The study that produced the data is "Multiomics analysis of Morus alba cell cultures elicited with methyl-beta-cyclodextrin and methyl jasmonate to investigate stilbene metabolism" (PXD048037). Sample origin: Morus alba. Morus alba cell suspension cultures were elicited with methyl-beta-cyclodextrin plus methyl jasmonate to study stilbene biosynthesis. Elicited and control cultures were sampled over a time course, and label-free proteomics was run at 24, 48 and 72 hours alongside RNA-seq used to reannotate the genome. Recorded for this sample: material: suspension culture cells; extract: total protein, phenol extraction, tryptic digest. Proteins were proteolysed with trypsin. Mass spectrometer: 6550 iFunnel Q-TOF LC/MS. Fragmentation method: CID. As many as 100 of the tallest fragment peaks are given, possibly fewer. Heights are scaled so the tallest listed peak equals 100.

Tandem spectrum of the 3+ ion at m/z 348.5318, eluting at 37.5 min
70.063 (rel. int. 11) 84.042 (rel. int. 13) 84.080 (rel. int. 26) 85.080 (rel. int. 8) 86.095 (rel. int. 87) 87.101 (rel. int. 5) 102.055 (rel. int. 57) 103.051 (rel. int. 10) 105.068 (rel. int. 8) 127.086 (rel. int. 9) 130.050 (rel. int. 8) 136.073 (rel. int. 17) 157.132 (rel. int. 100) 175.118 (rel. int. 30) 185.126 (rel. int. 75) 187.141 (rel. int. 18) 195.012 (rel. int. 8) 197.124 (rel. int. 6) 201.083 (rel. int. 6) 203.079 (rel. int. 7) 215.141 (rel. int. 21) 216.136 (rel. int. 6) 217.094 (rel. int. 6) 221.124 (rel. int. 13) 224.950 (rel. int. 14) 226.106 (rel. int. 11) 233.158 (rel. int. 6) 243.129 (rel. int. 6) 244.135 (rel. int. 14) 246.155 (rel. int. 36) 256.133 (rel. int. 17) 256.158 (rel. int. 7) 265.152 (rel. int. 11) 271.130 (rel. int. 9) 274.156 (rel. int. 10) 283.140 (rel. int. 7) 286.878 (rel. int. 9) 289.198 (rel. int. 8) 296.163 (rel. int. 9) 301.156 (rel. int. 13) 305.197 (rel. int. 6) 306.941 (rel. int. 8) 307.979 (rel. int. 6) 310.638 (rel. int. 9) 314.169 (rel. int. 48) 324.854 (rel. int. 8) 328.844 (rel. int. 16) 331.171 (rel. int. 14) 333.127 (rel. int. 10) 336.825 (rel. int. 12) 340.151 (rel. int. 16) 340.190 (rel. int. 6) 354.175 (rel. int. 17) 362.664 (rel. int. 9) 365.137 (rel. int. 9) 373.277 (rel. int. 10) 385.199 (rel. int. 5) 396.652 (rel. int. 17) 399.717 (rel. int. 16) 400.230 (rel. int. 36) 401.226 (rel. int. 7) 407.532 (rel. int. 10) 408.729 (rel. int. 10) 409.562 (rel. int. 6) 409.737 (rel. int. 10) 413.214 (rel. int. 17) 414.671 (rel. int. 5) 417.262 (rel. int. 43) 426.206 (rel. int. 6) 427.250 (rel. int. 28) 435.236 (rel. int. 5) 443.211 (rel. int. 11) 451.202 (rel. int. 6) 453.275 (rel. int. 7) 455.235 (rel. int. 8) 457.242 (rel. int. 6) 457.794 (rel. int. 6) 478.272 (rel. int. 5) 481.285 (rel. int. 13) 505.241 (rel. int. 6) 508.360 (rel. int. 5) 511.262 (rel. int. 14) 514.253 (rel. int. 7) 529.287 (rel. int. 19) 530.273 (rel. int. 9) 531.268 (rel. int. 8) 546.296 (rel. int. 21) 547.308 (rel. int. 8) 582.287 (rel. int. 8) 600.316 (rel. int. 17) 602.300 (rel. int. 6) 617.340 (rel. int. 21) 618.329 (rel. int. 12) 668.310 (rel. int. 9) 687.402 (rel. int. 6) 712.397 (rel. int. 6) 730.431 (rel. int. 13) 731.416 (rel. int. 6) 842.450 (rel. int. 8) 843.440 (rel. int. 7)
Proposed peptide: ALEIAEK(carb)AR [probable, 90%]
Molecular formula: C44H78N14O15
Theoretical neutral mass: 1042.5771 Da
Mass error: -3.4 ppm
Share of listed intensity explained: 47%
Bonds covered: 8 of 8
Protein: 2,3-bisphosphoglycerate-independent phosphoglycerate mutase (L484_022764, W9SCE4)
Location: 403-411
Precursor neutral mass: 1042.574 Da
Identified fragments: 175.118 (y1), 246.155 (y2), 417.262 (y3), 546.296 (y4), 617.340 (y5), 730.431 (y6), 324.854 (y8+++), 185.126 (b2), 314.169 (b3), 427.250 (b4), 399.717 (b7++), 435.236 (b8++), 400.230 (y3-NH3), 600.316 (y5-NH3), 712.397 (y6-H2O), 842.450 (y7-NH3), 478.272 (y8-NH3++), 296.163 (b3-H2O), 157.132 (a2), 443.211 (int EIAE), 86.095 (immonium L/I), 102.055 (immonium E)